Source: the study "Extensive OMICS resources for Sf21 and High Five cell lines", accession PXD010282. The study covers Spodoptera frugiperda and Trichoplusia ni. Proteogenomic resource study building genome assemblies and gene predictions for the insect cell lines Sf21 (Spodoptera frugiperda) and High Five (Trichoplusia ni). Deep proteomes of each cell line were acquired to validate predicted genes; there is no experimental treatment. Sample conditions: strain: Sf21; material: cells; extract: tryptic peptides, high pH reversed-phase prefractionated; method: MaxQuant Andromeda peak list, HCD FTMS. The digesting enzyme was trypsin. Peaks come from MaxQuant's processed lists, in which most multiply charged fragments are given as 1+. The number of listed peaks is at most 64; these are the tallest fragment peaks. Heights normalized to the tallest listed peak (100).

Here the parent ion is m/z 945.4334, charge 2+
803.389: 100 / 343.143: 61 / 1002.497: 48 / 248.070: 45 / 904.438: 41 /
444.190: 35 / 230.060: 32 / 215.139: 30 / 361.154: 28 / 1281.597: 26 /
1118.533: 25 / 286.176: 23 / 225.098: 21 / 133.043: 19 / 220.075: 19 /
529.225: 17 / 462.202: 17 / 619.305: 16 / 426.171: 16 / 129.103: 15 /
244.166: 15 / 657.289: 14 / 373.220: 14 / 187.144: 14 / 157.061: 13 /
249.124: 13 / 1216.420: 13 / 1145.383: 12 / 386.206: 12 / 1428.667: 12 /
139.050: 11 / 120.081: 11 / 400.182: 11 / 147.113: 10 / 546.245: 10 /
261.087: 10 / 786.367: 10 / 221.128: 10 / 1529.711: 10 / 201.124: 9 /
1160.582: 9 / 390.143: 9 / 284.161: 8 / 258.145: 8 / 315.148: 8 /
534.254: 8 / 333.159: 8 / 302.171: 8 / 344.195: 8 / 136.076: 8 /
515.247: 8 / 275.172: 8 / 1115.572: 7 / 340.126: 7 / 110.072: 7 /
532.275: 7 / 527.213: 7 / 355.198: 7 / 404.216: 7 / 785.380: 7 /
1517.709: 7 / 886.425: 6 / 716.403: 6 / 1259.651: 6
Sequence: C[Carbamidomethyl]SITFYDVTPSSQEQK
Confidence: 99%
Other possibilities: n/a
Formula: C81H124N20O30S; Monoisotopic mass: 1888.8513 Da; Explained intensity: 72%; Protein: tRNA (uracil-O(2)-)-methyltransferase (LOC118267119, A0A9R0EID9)
Fragment ions:
803.389: 100 y7 / 343.143: 61 b3-H2O / 1002.497: 48 n/a / 248.070: 45 b2 / 904.438: 41 y8 /
444.190: 35 b4-H2O / 230.060: 32 b2-H2O / 215.139: 30 int(IT) / 361.154: 28 b3 / 1281.597: 26 y11 /
1118.533: 25 y10 / 286.176: 23 n/a / 225.098: 21 n/a / 133.043: 19 a1 / 220.075: 19 a2 /
529.225: 17 int(PSSQE) / 462.202: 17 b4 / 619.305: 16 y5 / 426.171: 16 n/a / 129.103: 15 y1-H2O /
244.166: 15 n/a / 657.289: 14 int(PSSQEQ) / 373.220: 14 n/a / 187.144: 14 int(IT-CO) / 157.061: 13 n/a /
249.124: 13 int(TF) / 1216.420: 13 n/a / 1145.383: 12 n/a / 386.206: 12 y3-H2O / 1428.667: 12 y12 /
139.050: 11 n/a / 120.081: 11 imm(F) / 400.182: 11 int(PSSQ) / 147.113: 10 y1 / 546.245: 10 n/a /
261.087: 10 n/a / 786.367: 10 y7-NH3 / 221.128: 10 int(TF-CO) / 1529.711: 10 y13 / 201.124: 9 int(SI) /
1160.582: 9 n/a / 390.143: 9 n/a / 284.161: 8 int(SIT-H2O) / 258.145: 8 y2-NH3 / 315.148: 8 n/a /
534.254: 8 n/a / 333.159: 8 a3 / 302.171: 8 int(SIT) / 344.195: 8 n/a / 136.076: 8 imm(Y) /
515.247: 8 y4-NH3 / 275.172: 8 y2 / 1115.572: 7 n/a / 340.126: 7 n/a / 110.072: 7 n/a /
532.275: 7 y4 / 527.213: 7 int(TFYD) / 355.198: 7 n/a / 404.216: 7 y3 / 785.380: 7 y7-H2O /
1517.709: 7 n/a / 886.425: 6 y8-H2O / 716.403: 6 n/a / 1259.651: 6 n/a